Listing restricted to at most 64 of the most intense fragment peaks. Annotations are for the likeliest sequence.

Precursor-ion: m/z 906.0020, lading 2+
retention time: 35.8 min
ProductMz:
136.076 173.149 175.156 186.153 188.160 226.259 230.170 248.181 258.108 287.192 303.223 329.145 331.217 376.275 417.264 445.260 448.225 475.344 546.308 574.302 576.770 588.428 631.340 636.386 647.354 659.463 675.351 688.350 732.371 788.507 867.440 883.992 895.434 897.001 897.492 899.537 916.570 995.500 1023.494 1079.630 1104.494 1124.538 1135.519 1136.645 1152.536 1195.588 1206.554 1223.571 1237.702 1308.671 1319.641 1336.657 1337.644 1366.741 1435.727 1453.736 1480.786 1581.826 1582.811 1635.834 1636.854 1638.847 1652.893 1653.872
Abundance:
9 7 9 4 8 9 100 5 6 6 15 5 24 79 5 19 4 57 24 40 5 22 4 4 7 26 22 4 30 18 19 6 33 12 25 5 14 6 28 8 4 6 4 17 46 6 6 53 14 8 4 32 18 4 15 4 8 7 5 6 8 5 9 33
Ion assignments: 376.275 y1 +K(+229.16), 475.344 y2 +V, 588.428 y3 +I, 659.463 y4 +A, 788.507 y5 +E, 916.570 y6 +Q, 1079.630 y7 +Y, 1136.645 y8 +G, 1237.702 y9 +T, 1366.741 y10 +E, 1480.786 y11 +N, 331.217 b1 +(+229.16)-T, 445.260 b2 +N, 574.302 b3 +E, 675.351 b4 +T, 732.371 b5 +G, 895.434 b6 +Y, 1023.494 b7 +Q, 1152.536 b8 +E, 1223.571 b9 +A, 1336.657 b10 +I, 1435.727 b11 +V, 899.537 y6-NH3, 1135.519 b8-NH3, 1206.554 b9-NH3, 1319.641 b10-NH3, 303.223 a1, 417.264 a2, 546.308 a3, 647.354 a4, 867.440 a6, 995.500 a7, 1124.538 a8, 1308.671 a10, 897.001 prec-H2O++, 897.492 prec-NH3++, 258.108 internal QE, 329.145 internal QEA, 136.076 imm Y, 230.170 cleaved tag
Assignment: (+229.16)-TNETGYQEAIVK(+229.16)
Confidence: high
PTMs: a TMT 6/10/11-plex tag on the N-terminus and a TMT 6/10/11-plex tag on K12; Calculated mass: 1809.9878 Da; Error: +0.9 ppm; Matched intensity: 83%; Bond coverage: 11 of 11; Protein: Calcium uptake protein 2, mitochondrial (MICU2, Q8IYU8); Species: Homo sapiens; Order not fixed by the main ion series: none

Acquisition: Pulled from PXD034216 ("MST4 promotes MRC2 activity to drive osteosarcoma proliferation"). The sample is from Homo sapiens. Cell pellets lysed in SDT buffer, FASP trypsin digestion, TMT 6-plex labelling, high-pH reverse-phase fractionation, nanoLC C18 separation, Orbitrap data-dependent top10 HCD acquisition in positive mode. Peptides were produced with trypsin as the protease. The spectra come from Orbitrap Fusion, and fragmentation was by HCD.